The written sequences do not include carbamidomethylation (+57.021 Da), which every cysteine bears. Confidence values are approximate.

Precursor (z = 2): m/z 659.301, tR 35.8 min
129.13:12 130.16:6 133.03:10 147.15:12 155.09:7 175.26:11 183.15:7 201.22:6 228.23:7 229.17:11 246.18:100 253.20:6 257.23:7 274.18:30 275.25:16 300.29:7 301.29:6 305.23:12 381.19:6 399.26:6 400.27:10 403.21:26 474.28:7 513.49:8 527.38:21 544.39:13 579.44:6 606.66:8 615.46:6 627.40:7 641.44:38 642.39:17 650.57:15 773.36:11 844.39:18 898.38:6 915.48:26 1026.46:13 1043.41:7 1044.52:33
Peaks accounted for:
129.13  y1-H2O
133.03  a1
147.15  y1
246.18  a2
257.23  y2-H2O
274.18  b2
275.25  y2
403.21  b3
474.28  b4
527.38  y4
579.44  y10^2
642.39  y5
650.57  parent-H2O^2
773.36  y6
844.39  y7
898.38  y8-NH3
915.48  y8
1026.46  y9-H2O
1043.41  b9
1044.52  y9
Sequence: CLEAAMDHDKK, probability 99%
Modifications: only the fixed ones
Formula: C53H88N16O19S2
Calculated mass: 1316.5853 Da
Backbone bonds with an ion: 9 of 10
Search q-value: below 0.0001
Order not fixed by the main ion series: H8-D9

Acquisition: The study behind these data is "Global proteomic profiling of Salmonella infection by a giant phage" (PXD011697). In terms of species, the sample is from Salmonella phage SPN3US. Sample conditions: material: cells; medium: M9CA medium with glucose. Digestion was done with trypsin. Acquired on Orbitrap Fusion Lumos. Low-resolution MS/MS; allow 0.5 m/z on fragment masses.